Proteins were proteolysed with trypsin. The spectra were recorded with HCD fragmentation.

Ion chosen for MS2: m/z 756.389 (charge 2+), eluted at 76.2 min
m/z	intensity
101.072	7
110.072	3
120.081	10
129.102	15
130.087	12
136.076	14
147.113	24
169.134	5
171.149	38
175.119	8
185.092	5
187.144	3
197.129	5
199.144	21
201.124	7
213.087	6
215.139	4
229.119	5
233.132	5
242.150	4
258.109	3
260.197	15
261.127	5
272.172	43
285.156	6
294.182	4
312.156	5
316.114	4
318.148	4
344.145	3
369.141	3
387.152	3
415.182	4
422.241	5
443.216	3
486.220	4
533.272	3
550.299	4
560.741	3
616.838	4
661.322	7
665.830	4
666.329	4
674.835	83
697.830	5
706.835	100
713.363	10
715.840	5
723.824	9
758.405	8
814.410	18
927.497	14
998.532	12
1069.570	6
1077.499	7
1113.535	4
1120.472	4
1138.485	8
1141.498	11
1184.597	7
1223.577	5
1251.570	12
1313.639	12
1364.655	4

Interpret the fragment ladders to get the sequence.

Precursor (2+) at m/z 756.389: neutral mass 1510.763 Da.

Take water plus a proton (19.018) as the start and read the y series from the C-terminus:
y1 147.113: +128.095 = K
y2 294.182: +147.069 = F
y3 422.241: +128.059 = Q
y4 550.299: +128.058 = Q
y5 713.363: +163.064 = Y
y6 814.410: +101.047 = T
y7 927.497: +113.087 = L/I
y8 998.532: +71.035 = A
y9 1069.570: +71.038 = A
y10 1184.597: +115.027 = D
y11 1313.639: +129.042 = tentatively E
Gap from the last y ion to MH+: 198.13 = tentatively V + V

b ions read from the N-terminal end; the starting point is a proton (1.007):
b2 199.144: +198.137 = tentatively V + V
b4 443.216: +244.072 = a gap, perhaps D + E, or M(+15.99) + P

What the steps support is (198.137 Da)(129.042 Da)DAALTYQQFK; they leave the rest open. I and L are not distinguished.

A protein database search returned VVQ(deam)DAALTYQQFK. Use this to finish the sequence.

Gap 198.137 -> VV (198.137)
Gap 129.042 -> Q(deam) (129.043)
The whole peptide comes to 1510.767 Da, against 1510.763 measured.

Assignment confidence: high
Labelled peaks: 101.072: immonium Q, 120.081: immonium F, 129.102: y1-H2O, 130.087: y1-NH3, 136.076: immonium Y, 147.113: y1, 171.149: a2, 199.144: b2, 258.109: int. DAA, 294.182: y2, 316.114: int. Q(deam)DA, 344.145: int. VQ(deam)D, 387.152: int. Q(deam)DAA, 415.182: int. VQ(deam)DA, 422.241: y3, 443.216: b4, 533.272: y4-NH3, 550.299: y4, 713.363: y5, 814.410: y6, 927.497: y7, 998.532: y8, 1069.570: y9, 1184.597: y10, 1313.639: y11